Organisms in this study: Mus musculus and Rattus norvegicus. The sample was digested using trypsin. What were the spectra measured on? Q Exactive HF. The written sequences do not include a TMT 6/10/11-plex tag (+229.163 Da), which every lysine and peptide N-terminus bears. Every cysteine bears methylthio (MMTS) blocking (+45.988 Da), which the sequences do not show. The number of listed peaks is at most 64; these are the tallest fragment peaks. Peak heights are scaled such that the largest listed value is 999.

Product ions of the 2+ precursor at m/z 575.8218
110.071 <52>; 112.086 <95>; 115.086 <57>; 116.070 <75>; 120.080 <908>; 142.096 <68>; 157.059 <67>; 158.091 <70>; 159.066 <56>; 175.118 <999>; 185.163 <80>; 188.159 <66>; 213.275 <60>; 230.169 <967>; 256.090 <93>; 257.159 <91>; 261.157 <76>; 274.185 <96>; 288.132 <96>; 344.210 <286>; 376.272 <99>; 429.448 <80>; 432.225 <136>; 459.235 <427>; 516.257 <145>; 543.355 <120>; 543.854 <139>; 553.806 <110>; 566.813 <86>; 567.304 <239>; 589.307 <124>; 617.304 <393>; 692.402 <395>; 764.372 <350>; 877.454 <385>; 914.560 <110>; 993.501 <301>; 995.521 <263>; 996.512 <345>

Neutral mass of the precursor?
1149.629 Da, found by subtracting 1.00728 from the m/z and multiplying the difference by 2.

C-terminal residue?
R (arginine).

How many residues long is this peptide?
8 residues.

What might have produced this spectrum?
NDGTFLVR 99%

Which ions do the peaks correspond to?
Imm-R-17 (112.09) | Imm-F (120.08) | y1-17 (158.09) | y1 (175.12) | cleaved tag (230.17) | y2-17 (257.16) | internal-FL (261.16) | y2 (274.19) | b1 (344.21) | b2 (459.24) | b3 (516.26) | p-18^2 (566.81) | p-17^2 (567.30) | a4 (589.31) | b4 (617.30) | y6 (692.40) | b5 (764.37) | b6 (877.45)

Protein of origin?
Protein O-glucosyltransferase 3 (Poglut3, G5E897, Mus musculus), residues 91 to 98 (shared; other genes: 1).

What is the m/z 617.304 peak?
m/z 617.304: b4, the first 4 residues (NDGT), charge 1+.

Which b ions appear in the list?
b1, b2, b3, b4, b5 and b6.